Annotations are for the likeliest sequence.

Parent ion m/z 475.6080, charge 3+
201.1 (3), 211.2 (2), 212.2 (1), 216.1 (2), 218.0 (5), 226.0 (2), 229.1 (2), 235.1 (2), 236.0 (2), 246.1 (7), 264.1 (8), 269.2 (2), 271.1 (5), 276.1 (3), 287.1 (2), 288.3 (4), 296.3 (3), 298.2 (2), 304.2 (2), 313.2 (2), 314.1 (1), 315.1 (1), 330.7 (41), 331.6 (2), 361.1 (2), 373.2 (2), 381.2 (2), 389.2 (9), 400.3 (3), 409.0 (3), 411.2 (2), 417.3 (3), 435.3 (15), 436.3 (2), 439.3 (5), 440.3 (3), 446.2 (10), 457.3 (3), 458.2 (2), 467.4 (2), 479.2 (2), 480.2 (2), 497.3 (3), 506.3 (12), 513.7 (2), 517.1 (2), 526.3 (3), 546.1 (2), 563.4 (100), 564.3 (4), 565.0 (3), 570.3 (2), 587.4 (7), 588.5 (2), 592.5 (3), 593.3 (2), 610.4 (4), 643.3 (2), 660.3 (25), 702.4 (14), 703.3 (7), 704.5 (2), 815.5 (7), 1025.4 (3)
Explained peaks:
y3 +IER 417.3
y5 +IG 587.4
y6 +D 702.4
y7 +L 815.5
b5 497.3
b6 +L 610.4
y4-NH3 457.3
b5-H2O 479.2
y5 isotope 588.5
y6 isotope 703.3
Potential peptides:
- AIQSPLLDIGIER: very likely, 90%
Calculated mass: 1423.8035 Da | Error: -0.9 ppm | Matched intensity: 13% | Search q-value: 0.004 | Termini: one end was not made by the enzyme

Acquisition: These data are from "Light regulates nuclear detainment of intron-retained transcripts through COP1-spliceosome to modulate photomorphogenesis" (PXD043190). This sample is of Arabidopsis thaliana origin. The sample was digested using trypsin. MS/MS on Orbitrap Fusion, fragmentation by HCD. Low-resolution MS/MS; allow 0.5 m/z on fragment masses.